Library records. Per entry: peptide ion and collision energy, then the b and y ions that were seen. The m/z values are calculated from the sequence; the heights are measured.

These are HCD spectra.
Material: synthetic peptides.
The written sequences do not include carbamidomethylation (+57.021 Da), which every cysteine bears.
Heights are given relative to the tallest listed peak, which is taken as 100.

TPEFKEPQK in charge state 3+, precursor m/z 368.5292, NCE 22
147.113 <5> (y1+)
186.616 <3> (y3++)
199.108 <8> (b2+)
275.171 <1> (y2+)
302.160 <2> (b5++)
315.184 <1> (y5++)
328.150 <3> (b3+)
366.682 <4> (b6++)
372.224 <18> (y3+)
388.719 <9> (y6++)
415.208 <1> (b7++)
453.240 <10> (y7++)
475.219 <2> (b4+)
479.237 <1> (b8++)
501.267 <5> (y4+)
501.766 <100> (y8++)
603.314 <1> (b5+)
629.362 <2> (y5+)
732.356 <1> (b6+)
776.430 <7> (y6+)
905.473 <2> (y7+)

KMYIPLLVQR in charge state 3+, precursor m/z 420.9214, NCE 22
175.119 <5> (y1+)
201.627 <8> (y3++)
258.169 <12> (y4++)
268.649 <1> (b4++)
303.178 <24> (y2+)
317.175 <30> (b5++)
363.237 <24> (y6++)
373.717 <3> (b6++)
402.246 <80> (y3+)
423.206 <4> (b3+)
430.259 <2> (b7++)
515.330 <100> (y4+)
536.290 <78> (b4+)
628.414 <14> (y5+)
633.343 <22> (b5+)
725.467 <9> (y6+)
746.427 <54> (b6+)
859.511 <10> (b7+)

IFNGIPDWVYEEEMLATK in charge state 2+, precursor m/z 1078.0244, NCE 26
147.113 <2> (y1+)
248.160 <3> (y2+)
261.160 <11> (b2+)
319.198 <2> (y3+)
375.203 <7> (b3+)
432.224 <66> (b4+)
545.308 <48> (b5+)
805.874 <20> (y13++)
862.416 <2> (y14++)
950.450 <3> (y8+)
1042.536 <3> (b9+)
1113.513 <14> (y9+)
1212.582 <9> (y10+)
1398.661 <7> (y11+)
1513.688 <2> (y12+)
1610.741 <100> (y13+)

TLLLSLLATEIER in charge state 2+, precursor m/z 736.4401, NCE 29
175.119 <7> (y1+)
215.139 <57> (b2+)
304.162 <3> (y2+)
328.223 <54> (b3+)
417.246 <3> (y3+)
441.307 <8> (b4+)
528.339 <13> (b5+)
546.288 <4> (y4+)
572.832 <1> (y10++)
629.374 <5> (y11++)
641.423 <8> (b6+)
647.336 <19> (y5+)
718.373 <57> (y6+)
754.507 <3> (b7+)
825.544 <1> (b8+)
831.457 <85> (y7+)
944.541 <59> (y8+)
1031.573 <100> (y9+)
1144.657 <46> (y10+)
1257.741 <22> (y11+)

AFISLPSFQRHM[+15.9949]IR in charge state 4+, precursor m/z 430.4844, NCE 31
175.119 <8> (y1+)
219.113 <19> (b2+)
288.203 <1> (y2+)
332.197 <1> (b3+)
396.542 <26> (y9+++)
419.229 <1> (b4+)
428.732 <8> (y6++)
434.236 <1> (y10+++)
502.266 <9> (y7++)
545.782 <23> (y8++)
572.297 <4> (y4+)
594.309 <100> (y9++)
650.851 <16> (y10++)
694.367 <52> (y11++)
856.457 <1> (y6+)

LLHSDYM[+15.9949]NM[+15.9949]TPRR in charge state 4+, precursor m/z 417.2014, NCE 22
175.119 <4> (y1+)
227.175 <5> (b2+)
265.164 <2> (y4++)
283.650 <6> (b5++)
313.150 <6> (y7+++)
338.682 <8> (y5++)
364.234 <2> (b3+)
365.182 <6> (b6++)
367.504 <25> (y8+++)
395.703 <100> (y6++)
438.700 <4> (b7++)
469.221 <59> (y7++)
480.543 <29> (y11+++)
495.721 <7> (b8++)
518.238 <60> (y12+++)
550.752 <8> (y8++)
566.293 <26> (b5+)
608.266 <2> (y9++)
651.782 <14> (y10++)
729.357 <19> (b6+)

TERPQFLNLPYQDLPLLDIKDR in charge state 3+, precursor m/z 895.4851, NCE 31
175.119 <21> (y1+)
387.199 <10> (b3+)
418.241 <6> (y3+)
485.290 <31> (y8++)
493.756 <14> (b8++)
531.325 <20> (y4+)
541.832 <7> (y9++)
550.298 <12> (b9++)
612.310 <5> (b5+)
646.352 <14> (y5+)
744.906 <4> (y12++)
793.433 <15> (y13++)
849.975 <4> (y14++)
969.573 <100> (y8+)
986.505 <33> (b8+)
1082.657 <10> (y9+)
1099.589 <70> (b9+)
1197.684 <22> (y10+)
1325.742 <10> (y11+)
1359.706 <7> (b11+)
1488.806 <6> (y12+)
1585.858 <12> (y13+)
1602.791 <10> (b13+)